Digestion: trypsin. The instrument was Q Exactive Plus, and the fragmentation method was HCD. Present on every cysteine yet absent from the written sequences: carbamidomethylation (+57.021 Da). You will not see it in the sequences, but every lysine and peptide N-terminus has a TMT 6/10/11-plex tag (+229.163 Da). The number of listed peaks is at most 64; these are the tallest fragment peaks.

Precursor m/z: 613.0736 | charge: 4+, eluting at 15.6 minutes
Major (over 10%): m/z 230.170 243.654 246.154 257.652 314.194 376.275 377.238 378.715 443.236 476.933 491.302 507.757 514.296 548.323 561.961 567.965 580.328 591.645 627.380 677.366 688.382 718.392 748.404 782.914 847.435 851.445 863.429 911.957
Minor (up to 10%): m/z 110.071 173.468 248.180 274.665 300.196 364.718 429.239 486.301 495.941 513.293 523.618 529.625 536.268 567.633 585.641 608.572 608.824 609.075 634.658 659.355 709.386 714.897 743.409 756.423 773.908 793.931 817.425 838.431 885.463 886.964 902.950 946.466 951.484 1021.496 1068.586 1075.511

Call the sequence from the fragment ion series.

Precursor at m/z 613.0736 and 4+, hence neutral mass 2448.265 Da.

y-ion series, C-terminus onward, starting at 19.018 (water plus a proton):
y1 376.275: +357.257 = K(+229.16)
y2 491.302: +115.027 = perhaps D
y3 548.323: +57.021 = G
y4 677.366: +129.043 = E
y5 748.404: +71.038 = A
y6 863.429: +115.025 = D
y8 1021.496: +158.067 = a mass that would fit A + S, or G + T
From the last y ion up to MH+: 1427.78 = an unassigned stretch

b ladder, read from the N-terminal end, beginning with a proton (1.007):
b1 377.238: +376.231 = F with the terminal +229.16
b2 514.296: +137.058 = H
b3 627.380: +113.084 = L/I
b4 756.423: +129.043 = E
b5 885.463: +129.040 = E

From b 885.463, y 1021.496 and the neutral mass: 543.32 = a mass that would fit K(+229.16) + W

Putting the steps together: FHLEE<gap 543.32><gap 158.067>DAEG<gap 115.027>K. This is not a full sequence. L = Leu or Ile.

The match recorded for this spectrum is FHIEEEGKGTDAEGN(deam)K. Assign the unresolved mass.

EGK(tmt) accounts for the 543.32 gap (calc. 543.322).
GT accounts for the 158.067 gap (calc. 158.069).
N(deam) accounts for the 115.027 gap (calc. 115.027).
Calculated mass 2448.274 Da; observed 2448.265 Da.

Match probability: 99%
Identified fragments: 514.296 is b(2) | 548.323 is y(3) | 376.275 is y(1) | 378.715 is b(4)^2+ | 567.965 is b(11)^3+ | 851.445 is b(11)^2+ | 847.435 is y(12)^2+ | 718.392 is y(10)^2+ | 443.236 is b(5)^2+ | 911.957 is y(13)^2+ | 491.302 is y(2) | 677.366 is y(4) | 230.170 is intact tag | 782.914 is y(11)^2+ | 748.404 is y(5) | 246.154 is y(2)^2+ | 257.652 is b(2)^2+ | 627.380 is b(3) | 377.238 is b(1) | 476.933 is b(8)^3+ | 507.757 is b(6)^2+ | 314.194 is b(3)^2+ | 863.429 is y(6) | 591.645 is b(12)^3+ | 886.964 is b(12)^2+ | 486.301 is a(2) | 756.423 is b(4) | 902.950 is y(13)-18^2+ | 838.431 is y(12)-18^2+ | 946.466 is y(7)-18 | 659.355 is y(4)-18 | 951.484 is b(13)^2+ | 274.665 is y(3)^2+ | 773.908 is y(11)-18^2+ | 634.658 is b(13)^3+ | 714.897 is b(8)^2+ | 885.463 is b(5) | 609.075 is precursor-17^4+ isotope | 608.572 is precursor-18^4+ | 495.941 is b(9)^3+ | 1021.496 is y(8) | 608.824 is precursor-17^4+ | 536.268 is b(7)^2+ | 110.071 is imm. H | 743.409 is b(9)^2+ | 709.386 is y(10)-18^2+ | 793.931 is b(10)^2+ | 529.625 is b(10)^3+